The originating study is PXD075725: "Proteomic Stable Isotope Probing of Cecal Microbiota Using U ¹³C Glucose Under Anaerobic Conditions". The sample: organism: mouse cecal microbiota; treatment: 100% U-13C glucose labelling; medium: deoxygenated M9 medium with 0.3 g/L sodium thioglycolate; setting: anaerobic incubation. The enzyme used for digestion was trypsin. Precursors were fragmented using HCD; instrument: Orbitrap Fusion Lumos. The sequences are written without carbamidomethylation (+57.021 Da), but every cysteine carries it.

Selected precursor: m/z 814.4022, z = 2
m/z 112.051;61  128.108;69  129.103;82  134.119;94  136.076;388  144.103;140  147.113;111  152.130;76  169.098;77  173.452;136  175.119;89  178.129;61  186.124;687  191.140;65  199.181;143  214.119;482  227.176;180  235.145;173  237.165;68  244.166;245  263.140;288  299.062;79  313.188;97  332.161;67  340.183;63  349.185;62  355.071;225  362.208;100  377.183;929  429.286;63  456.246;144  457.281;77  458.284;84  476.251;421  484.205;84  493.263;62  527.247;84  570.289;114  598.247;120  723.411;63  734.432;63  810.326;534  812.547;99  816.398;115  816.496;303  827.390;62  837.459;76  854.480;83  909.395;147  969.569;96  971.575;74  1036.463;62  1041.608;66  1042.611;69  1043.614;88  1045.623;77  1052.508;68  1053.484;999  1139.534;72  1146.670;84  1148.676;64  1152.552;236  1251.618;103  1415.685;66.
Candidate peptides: {"NVYVVPEQEKPDPN": "85%"}
Modifications: none; Chemical formula: C72H110N18O25; Error: +0.6 ppm; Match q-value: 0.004; Neutral mass: 1626.790 Da; Peptide ends: one end was not made by the enzyme
Labelled peaks:
* 136.076 = Imm-Y
* 186.124 = a2
* 214.119 = b2
* 235.145 = internal-VY-CO
* 263.140 = internal-VY
* 349.185 = a3
* 362.208 = internal-VYV
* 377.183 = b3
* 476.251 = b4
* 484.205 = internal-PEQE
* 527.247 = y9++
* 570.289 = y5
* 827.390 = y7
* 1036.463 = y9-NH3
* 1053.484 = y9
* 1152.552 = y10
* 1251.618 = y11